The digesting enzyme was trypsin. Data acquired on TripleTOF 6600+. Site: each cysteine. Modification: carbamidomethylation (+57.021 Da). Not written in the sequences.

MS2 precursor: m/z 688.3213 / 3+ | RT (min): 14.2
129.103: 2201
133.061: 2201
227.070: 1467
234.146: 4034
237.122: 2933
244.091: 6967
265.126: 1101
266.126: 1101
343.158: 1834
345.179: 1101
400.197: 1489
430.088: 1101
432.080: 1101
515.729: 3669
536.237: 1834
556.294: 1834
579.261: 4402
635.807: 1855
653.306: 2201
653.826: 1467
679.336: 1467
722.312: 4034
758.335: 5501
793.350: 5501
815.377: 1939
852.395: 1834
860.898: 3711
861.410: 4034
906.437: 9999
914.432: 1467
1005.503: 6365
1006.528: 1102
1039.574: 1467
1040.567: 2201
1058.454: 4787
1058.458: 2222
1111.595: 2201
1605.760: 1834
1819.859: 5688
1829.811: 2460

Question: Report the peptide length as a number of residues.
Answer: It contains 18 residues.

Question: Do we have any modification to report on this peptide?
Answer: No modification to report.

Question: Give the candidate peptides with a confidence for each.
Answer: DQVDGKDYHVLANNMESK
Posterior probability: 99%
Close rivals: none found

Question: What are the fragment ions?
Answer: [(129.103, "y1-H2O"), (227.070, "b2-NH3"), (234.146, "y2"), (244.091, "b2"), (343.158, "b3"), (345.179, "y3-H2O"), (400.197, "internal YHV"), (579.261, "b10(2+)"), (635.807, "b11(2+)"), (653.306, "y11(2+)"), (722.312, "y6"), (758.335, "b7"), (793.350, "y7"), (852.395, "y15-NH3(2+)"), (860.898, "y15(2+)"), (906.437, "y8"), (1005.503, "y9"), (1058.454, "b9"), (1605.760, "y14"), (1819.859, "y16"), (1829.811, "b16")]

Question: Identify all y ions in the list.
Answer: y2, y6, y7, y8, y9, y11, y14, y15 and y16.